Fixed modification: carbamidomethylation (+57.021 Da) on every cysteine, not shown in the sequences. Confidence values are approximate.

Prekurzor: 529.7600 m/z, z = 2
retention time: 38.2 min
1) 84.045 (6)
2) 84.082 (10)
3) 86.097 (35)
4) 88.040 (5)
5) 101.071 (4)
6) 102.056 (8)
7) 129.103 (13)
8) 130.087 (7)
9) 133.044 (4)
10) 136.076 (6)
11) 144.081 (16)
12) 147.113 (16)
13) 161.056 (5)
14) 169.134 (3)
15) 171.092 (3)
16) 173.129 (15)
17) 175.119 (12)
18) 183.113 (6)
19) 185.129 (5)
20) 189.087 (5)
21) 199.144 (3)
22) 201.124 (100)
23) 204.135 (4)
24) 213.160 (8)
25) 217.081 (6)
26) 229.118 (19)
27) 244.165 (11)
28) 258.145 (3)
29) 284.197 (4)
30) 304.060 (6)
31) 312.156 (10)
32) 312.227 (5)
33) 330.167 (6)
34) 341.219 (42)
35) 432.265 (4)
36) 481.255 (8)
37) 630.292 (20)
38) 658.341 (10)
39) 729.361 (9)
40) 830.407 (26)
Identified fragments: 84.045 (immonium E-H2O) | 84.082 (immonium K-NH3) | 86.097 (immonium L/I) | 88.040 (a1) | 102.056 (immonium E) | 129.103 (y1-H2O) | 130.087 (y1-NH3) | 133.044 (immonium C(cam)) | 147.113 (y1) | 201.124 (a2) | 229.118 (b2) | 244.165 (y2) | 312.156 (b3-H2O) | 330.167 (b3) | 341.219 (y3) | 630.292 (y5) | 729.361 (y6) | 830.407 (y7)
Assignment: DLTVCEPPK
Match confidence: 0.75
Alternatives: DITVCEPPK [0.25]

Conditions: Derived from Homo sapiens. Experimental condition: material: erythroid cells differentiated from umbilical cord blood; fraction: SCX fraction 1; method: label-free, Q Exactive. Protease for the digest: trypsin. Fragmentation method: HCD.